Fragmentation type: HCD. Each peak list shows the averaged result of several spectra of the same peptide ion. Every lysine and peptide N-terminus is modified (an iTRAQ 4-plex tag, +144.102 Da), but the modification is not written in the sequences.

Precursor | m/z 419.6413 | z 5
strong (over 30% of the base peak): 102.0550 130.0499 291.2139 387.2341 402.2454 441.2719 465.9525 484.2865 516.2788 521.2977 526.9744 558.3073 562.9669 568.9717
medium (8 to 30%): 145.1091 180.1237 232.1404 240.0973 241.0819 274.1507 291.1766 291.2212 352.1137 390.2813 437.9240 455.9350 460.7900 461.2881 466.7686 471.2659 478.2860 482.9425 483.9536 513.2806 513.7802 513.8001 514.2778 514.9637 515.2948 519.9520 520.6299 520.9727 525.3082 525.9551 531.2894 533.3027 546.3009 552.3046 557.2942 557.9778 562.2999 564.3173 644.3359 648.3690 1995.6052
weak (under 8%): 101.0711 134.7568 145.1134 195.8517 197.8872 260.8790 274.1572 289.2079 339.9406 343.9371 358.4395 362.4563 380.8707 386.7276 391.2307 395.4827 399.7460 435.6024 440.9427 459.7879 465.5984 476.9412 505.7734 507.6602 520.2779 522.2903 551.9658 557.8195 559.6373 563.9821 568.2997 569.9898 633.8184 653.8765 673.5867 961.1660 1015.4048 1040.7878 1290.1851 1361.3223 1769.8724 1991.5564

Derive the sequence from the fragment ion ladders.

Precursor neutral mass is 2093.170 Da (m/z 419.6413, charge state 5+).

The y ions, taken from the C-terminus, build up from water plus a proton (19.018):
y1 291.2139: +272.1961 = K(+144.10)
y2 390.2813: +99.0674 = V
y4 648.3690: +258.0877 = possibly E + E
Step from the final y ion to the whole peptide (MH+): 1445.81 = residues not identified by this step

b series, N-terminal residue first, counted from a proton (1.007):
b1 274.1507: +273.1434 = E with the terminal +144.10
b2 387.2341: +113.0834 = L/I
b3 516.2788: +129.0447 = E
b4 644.3359: +128.0571 = Q

Given the precursor mass, the b ion at 644.3359 and the y ion at 648.3690 break bonds that are 802.48 apart: residues not identified by this step

From these steps alone: ELEQ[802.48 Da][258.0877 Da]VK. L is written for L/I.

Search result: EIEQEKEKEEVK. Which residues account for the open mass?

802.48: EK(itraq4)EK(itraq4), 802.479 by calculation
258.0877: EE, 258.085 by calculation
Total: 2093.170 Da calculated, 2093.170 Da from the precursor.

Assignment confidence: 0.99
Peaks accounted for:
mz,ion
101.0711,imm Q
102.0550,imm E
145.1091,tag ion
274.1507,b_1
291.2139,y_1
387.2341,b_2
390.2813,y_2
441.2719,y_7^3
460.7900,y_5^2
461.2881,y_5^2 13C
482.9425,b_8^3
484.2865,y_8^3
513.2806,internal-EKE-18
514.2778,b_6-18^2
516.2788,b_3
525.3082,y_6^2
525.9551,b_9^3
526.9744,y_9^3
531.2894,internal-EKE
568.9717,b_10^3
569.9898,y_10^3
644.3359,b_4
648.3690,y_4